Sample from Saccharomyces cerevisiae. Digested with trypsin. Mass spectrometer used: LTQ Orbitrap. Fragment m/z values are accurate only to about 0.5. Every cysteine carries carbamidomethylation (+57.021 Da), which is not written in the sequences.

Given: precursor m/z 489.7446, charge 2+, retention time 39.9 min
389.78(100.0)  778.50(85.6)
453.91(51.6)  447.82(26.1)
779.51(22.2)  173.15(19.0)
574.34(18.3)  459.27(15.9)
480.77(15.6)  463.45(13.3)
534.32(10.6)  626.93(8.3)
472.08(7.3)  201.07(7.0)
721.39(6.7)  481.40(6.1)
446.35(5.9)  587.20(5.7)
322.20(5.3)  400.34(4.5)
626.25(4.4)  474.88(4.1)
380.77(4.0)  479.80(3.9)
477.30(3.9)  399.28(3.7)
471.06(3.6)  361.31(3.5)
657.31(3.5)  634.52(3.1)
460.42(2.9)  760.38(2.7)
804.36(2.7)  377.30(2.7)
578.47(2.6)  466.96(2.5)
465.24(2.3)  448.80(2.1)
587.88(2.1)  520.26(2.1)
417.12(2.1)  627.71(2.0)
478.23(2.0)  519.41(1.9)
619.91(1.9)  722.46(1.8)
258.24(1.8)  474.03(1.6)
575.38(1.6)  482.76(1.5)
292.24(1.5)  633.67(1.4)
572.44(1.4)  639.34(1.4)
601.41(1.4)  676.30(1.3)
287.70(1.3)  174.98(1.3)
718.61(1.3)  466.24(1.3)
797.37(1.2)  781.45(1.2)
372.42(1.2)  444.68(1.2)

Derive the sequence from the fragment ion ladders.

The precursor is at m/z 489.7446, its charge is 2+, and its neutral mass is 977.475 Da.

y-ion ladder, read starting at the C-terminus, from H2O plus a proton (19.018):
y2 322.20: +303.18 = a gap that fits F + R, or M(+15.99) + R (order open)
y3 459.27: +137.07 = H
y4 574.34: +115.07 = D
y5 721.39: +147.05 = F
y6 778.50: +57.11 = G
End of the y ladder to MH+: 199.98 = a gap that fits A + E, or L/I + S, or T + V (order open)

The b ladder begins at 1.007 (a proton) and is read from the N-terminus:
b2 201.07: +200.06 = a gap that fits A + E, or L/I + S, or T + V (order open)
b ion 520.26: +319.19 = a gap that fits R + Y (order open)
b ion 657.31: +137.05 = H
b ion 804.36: +147.05 = F
The gap from the last b ion to the whole peptide (MH+, less water) is 156.11, which corresponds to R

That gives [gap 200.06]GFDHFR; these steps do not settle the rest.

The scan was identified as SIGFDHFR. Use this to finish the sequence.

The gap of 200.06 is SI, calculated 200.116.
Whole peptide: calculated 977.472 Da, measured 977.475.

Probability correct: 99%
Peak labels: 322.20 (y2); 459.27 (y3); 574.34 (y4); 721.39 (y5); 361.31 (y5++); 778.50 (y6); 389.78 (y6++); 446.35 (y7++); 201.07 (b2); 520.26 (b5); 657.31 (b6); 804.36 (b7); 760.38 (y6-H2O); 173.15 (a2); 480.77 (precursor-H2O++); 460.42 (y3 iso1); 575.38 (y4 iso1); 722.46 (y5 iso1); 779.51 (y6 iso1)